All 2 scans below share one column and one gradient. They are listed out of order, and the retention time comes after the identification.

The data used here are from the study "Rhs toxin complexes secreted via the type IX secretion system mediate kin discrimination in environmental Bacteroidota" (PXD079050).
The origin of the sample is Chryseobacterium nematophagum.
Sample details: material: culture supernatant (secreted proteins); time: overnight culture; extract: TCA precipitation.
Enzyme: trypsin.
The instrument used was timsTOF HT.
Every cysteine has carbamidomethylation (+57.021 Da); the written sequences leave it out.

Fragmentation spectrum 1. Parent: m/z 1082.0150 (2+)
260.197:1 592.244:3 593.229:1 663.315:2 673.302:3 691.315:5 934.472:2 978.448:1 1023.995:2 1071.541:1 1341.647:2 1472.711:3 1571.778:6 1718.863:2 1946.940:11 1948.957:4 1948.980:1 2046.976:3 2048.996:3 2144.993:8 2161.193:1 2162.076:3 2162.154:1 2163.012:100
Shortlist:
- DTPMFVMGVNHTELTDDIK | 99%
Fragment ions: {"260.197": "y(2)", "592.244": "b(5)", "663.315": "a(6)", "673.302": "b(6)-H2O", "691.315": "b(6)", "934.472": "y(8)", "978.448": "b(9)", "1071.541": "y(9)", "1341.647": "y(12)", "1472.711": "y(13)", "1571.778": "y(14)", "1718.863": "y(15)", "1946.940": "y(17)", "2163.012": "p"}
Recorded at 46.6 min

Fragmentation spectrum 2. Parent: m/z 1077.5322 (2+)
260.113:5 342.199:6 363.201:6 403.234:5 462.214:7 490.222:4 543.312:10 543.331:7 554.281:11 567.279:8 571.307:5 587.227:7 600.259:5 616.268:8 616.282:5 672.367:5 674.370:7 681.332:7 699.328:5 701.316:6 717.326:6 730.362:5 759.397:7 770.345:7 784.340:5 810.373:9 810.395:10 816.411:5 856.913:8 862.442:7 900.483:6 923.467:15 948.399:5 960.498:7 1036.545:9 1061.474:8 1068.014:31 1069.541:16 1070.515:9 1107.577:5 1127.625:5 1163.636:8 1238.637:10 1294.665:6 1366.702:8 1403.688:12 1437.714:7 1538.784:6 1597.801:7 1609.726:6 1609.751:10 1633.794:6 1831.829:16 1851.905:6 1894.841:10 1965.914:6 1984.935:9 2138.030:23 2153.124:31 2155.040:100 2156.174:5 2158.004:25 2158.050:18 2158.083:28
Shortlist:
- VAMQDATAQMALLQ[+0.9840]FMQAGK | 98%
Fragment ions: {"403.234": "y(4)", "616.282": "b(6)", "681.332": "y(6)", "717.326": "b(7)", "770.345": "b(8)-H2O", "810.373": "y(7)", "923.467": "y(8)", "1036.545": "y(9)", "1107.577": "y(10)", "1238.637": "y(11)", "1366.702": "y(12)", "1437.714": "y(13)", "1538.784": "y(14)", "1965.914": "y(18)-H2O"}
Recorded at 60.9 min